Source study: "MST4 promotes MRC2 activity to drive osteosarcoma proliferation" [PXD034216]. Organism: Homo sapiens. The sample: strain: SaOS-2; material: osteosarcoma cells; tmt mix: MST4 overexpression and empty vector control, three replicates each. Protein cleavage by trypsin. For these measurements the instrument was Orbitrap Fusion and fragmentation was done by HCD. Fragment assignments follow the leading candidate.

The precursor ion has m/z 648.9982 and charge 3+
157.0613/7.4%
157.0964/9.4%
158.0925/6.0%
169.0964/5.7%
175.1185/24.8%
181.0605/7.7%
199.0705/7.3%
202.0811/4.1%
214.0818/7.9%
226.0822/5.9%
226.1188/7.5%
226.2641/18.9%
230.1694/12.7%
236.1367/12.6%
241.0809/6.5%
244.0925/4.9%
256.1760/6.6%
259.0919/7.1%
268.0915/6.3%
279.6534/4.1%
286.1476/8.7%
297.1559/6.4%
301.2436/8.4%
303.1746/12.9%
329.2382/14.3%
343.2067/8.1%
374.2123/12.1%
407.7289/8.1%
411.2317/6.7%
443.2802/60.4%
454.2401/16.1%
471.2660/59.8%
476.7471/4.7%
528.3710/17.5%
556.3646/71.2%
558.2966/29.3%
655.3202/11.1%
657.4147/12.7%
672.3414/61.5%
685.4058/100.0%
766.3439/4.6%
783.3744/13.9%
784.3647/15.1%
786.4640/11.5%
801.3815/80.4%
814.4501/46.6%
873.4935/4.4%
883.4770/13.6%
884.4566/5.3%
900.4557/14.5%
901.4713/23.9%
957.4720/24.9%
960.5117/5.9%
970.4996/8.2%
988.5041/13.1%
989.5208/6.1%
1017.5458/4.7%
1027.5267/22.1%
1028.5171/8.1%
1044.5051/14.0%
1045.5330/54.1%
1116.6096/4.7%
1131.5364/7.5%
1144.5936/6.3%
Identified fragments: [(157.0964, "GV internal"), (158.0925, "y1-NH3"), (169.0964, "PA internal"), (175.1185, "y1"), (202.0811, "NS internal"), (226.0822, "EN-H2O internal"), (226.1188, "PAG internal"), (230.1694, "whole tag"), (236.1367, "y5^2"), (241.0809, "EE-H2O internal"), (244.0925, "EN internal"), (259.0919, "EE internal"), (279.6534, "y6^2"), (286.1476, "y3-NH3"), (297.1559, "PAGA internal"), (301.2436, "a1"), (303.1746, "y3"), (329.2382, "b1"), (374.2123, "y4"), (443.2802, "b2"), (454.2401, "y5-NH3"), (471.2660, "y5"), (528.3710, "a3"), (556.3646, "b3"), (558.2966, "y6"), (655.3202, "y7-NH3"), (657.4147, "a4"), (672.3414, "y7"), (685.4058, "b4"), (783.3744, "y8-H2O"), (801.3815, "y8"), (814.4501, "b5"), (883.4770, "b6-H2O"), (884.4566, "b6-NH3"), (900.4557, "y9"), (901.4713, "b6"), (957.4720, "y10"), (960.5117, "a7"), (970.4996, "b7-H2O"), (988.5041, "b7"), (1027.5267, "b8-H2O"), (1044.5051, "y11"), (1045.5330, "b8"), (1116.6096, "a9"), (1131.5364, "y12"), (1144.5936, "b9")]
Leading candidate: [TMT6plex]-VNLEESSGVENSPAGAR - confident, 99%
Modified residues: a TMT 6/10/11-plex tag on the N-terminus; Elemental formula: C77[13C]4H134N23[15N]O31; Share of listed intensity explained: 87%; Bond coverage: 15 of 16; Source protein: Sec1 family domain-containing protein 1 (SCFD1, Q8WVM8); Location: 292-308; Species: Homo sapiens; Precursor neutral mass: 1943.973 Da; Residues the ladder does not order: G15-A16